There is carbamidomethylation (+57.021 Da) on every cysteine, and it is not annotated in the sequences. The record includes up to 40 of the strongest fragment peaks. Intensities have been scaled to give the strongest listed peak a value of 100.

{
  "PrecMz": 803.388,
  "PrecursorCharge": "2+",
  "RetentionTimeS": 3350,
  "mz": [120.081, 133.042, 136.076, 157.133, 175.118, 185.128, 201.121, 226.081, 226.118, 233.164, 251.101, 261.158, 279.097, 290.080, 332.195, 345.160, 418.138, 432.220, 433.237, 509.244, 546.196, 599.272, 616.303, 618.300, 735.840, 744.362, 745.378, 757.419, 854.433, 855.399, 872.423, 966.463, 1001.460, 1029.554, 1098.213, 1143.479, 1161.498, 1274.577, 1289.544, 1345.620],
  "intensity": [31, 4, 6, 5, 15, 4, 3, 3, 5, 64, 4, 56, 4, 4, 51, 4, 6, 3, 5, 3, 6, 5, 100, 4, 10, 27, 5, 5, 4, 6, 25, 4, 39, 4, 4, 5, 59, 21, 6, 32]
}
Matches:
  FIALCEQQPSQER - very strong, 99%
Mods: only the fixed ones | Calculated mass: 1604.7617 Da | Bond coverage: 9 of 12 | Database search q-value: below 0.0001 | From protein: Mediator of RNA polymerase II transcription subunit 16 (SIN4, P32259) | Stretches of unproven order: F1-I2, P9-S10, Q11-E12
Peak identities: 120.081 is Imm-F; 133.042 is Imm-C(cam); 157.133 is IA-CO internal; 175.118 is y1+; 185.128 is IA internal; 226.118 is QP internal; 233.164 is a2+; 261.158 is b2+; 290.080 is CE internal; 332.195 is b3+; 345.160 is ALC internal; 418.138 is CEQ internal; 432.220 is y3+; 546.196 is CEQQ internal; 599.272 is y5-NH3+; 616.303 is y5+; 744.362 is y6+; 855.399 is y7-NH3+; 872.423 is y7+; 1001.460 is y8+; 1143.479 is y9-H2O+; 1161.498 is y9+; 1274.577 is y10+; 1345.620 is y11+

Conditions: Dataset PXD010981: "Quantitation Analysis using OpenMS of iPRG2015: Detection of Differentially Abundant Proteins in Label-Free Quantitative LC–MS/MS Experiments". Sample: Saccharomyces cerevisiae. The sample: strain: S288c (ATCC 204508); material: tryptic digest of whole cells with spiked-in protein digests; spike-in mixture: sample 1. Digestion: trypsin. Fragmentation by HCD; spectra measured on Q Exactive.